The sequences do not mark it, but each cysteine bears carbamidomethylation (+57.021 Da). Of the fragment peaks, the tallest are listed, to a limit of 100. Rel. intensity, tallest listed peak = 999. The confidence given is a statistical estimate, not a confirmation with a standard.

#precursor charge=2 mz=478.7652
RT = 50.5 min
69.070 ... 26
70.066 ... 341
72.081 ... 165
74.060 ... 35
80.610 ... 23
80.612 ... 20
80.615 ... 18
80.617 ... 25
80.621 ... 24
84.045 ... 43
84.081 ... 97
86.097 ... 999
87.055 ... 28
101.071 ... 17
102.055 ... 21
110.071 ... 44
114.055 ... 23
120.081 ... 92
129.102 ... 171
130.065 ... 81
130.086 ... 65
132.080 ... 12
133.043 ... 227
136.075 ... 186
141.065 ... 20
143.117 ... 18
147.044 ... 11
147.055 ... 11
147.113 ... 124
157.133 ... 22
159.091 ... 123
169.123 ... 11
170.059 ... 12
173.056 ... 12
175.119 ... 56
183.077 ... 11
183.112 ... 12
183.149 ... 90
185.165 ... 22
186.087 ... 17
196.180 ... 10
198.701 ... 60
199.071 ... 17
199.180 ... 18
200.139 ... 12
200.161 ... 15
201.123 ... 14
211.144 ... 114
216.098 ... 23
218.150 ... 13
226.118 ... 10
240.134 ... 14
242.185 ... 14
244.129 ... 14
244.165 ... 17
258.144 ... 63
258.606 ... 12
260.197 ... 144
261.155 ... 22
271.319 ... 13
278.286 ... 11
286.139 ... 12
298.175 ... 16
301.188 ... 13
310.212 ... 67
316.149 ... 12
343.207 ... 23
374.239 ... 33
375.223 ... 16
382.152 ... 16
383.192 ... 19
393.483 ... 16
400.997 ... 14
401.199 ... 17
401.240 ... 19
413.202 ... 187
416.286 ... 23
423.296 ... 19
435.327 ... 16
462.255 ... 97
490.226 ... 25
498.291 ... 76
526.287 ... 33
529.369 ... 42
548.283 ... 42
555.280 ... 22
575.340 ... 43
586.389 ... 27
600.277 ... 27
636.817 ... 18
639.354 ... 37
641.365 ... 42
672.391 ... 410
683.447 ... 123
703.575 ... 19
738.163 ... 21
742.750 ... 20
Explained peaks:
y1+ +K: 147.113
y2+ +N: 261.155
y3+ +I: 374.239
y5+ +LV: 586.389
y6+ +P: 683.447
b1+ +(+42.01)-A: 114.055
y1-H2O+: 129.102
y1-NH3+: 130.086
y2-NH3+: 244.129
internal PLV: 310.212
internal PLVI: 423.296
immonium P: 70.066
immonium V: 72.081
immonium K-NH3: 84.081
immonium L/I: 86.097
immonium N: 87.055
immonium C(cam): 133.043
Ranking:
  (+42.01)-ACPLVINK - confident, 99%
Elemental formula: C42H73N11O12S
Mass error: -0.3 ppm
Explained intensity: 45%
Stretches of unproven order: L4-V5
Further peaks fit a co-eluting peptide: DGIPLSDLK (2+, m/z 479.27): b2+ 173.056, y2+ 260.197, b3+ 286.139, y3+ 375.223, b4+ 383.192, y4+ 462.255, y5+ 575.340, y6+ 672.391

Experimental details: Sample origin: Schistosoma mansoni. Sample details: material: esophageal fragment of adult worm; time: adult, 45 days after mouse infection. Proteins were cut into peptides with trypsin. Spectra were acquired on Q Exactive HF.